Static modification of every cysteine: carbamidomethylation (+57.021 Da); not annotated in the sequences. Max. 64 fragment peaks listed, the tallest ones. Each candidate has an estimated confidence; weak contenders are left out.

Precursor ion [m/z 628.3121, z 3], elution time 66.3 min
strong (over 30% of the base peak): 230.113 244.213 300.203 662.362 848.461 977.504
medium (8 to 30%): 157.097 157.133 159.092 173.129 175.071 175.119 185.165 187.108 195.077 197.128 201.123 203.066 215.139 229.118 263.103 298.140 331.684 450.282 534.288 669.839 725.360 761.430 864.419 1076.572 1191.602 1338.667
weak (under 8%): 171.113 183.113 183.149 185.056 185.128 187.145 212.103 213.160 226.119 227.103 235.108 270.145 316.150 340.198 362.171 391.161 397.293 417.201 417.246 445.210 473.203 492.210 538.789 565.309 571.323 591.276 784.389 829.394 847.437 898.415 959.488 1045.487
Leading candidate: DSITQFDVESVPDFKR
Probability correct: 0.99
Modified residues: none; Chemical formula: C83H127N21O29; Calculated mass: 1881.9109 Da; Error: +1.9 ppm; Intensity explained: 65%; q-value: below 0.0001; From protein: TPR repeat protein (EHI_008710, C4M0N5); Position in protein: 881-896; Measured neutral mass: 1881.914 Da; Order not fixed by the main ion series: D1-S2, F14-K15
Identified fragments: 662.362 [y5], 977.504 [y8], 230.113 [int TQ], 848.461 [y7], 175.119 [y1], 298.140 [b3-H2O], 1338.667 [y11], 1191.602 [y10], 175.071 [a2], 1076.572 [y9], 215.139 [int IT], 203.066 [b2], 450.282 [y3], 331.684 [y5++], 173.129 [int SI-CO], 725.360 [y12-NH3++], 263.103 [int FD], 761.430 [y6], 197.128 [int VP], 201.123 [int SI], 669.839 [y11++], 187.108 [int SV], 229.118 [int VE], 492.210 [int TQFD], 235.108 [int FD-CO], 316.150 [b3], 565.309 [y4], 784.389 [y13++], 187.145 [int IT-CO], 212.103 [int TQ-H2O], 417.201 [b4], 959.488 [y8-H2O], 391.161 [int QFD], 185.056 [b2-H2O], 183.113 [int SI-H2O], 362.171 [int FDV], 538.789 [y9++]

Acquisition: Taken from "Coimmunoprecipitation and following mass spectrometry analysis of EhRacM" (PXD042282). Organism: Entamoeba histolytica HM-1:IMSS. Sample details: strain: HM-1:IMSS; material: trophozoites; genotype: HA-EhRacM overexpression; treatment: DSP crosslinking; medium: BIS medium; extract: anti-HA co-immunoprecipitation eluate. enzyme=trypsin. Instrument: Orbitrap Fusion Lumos.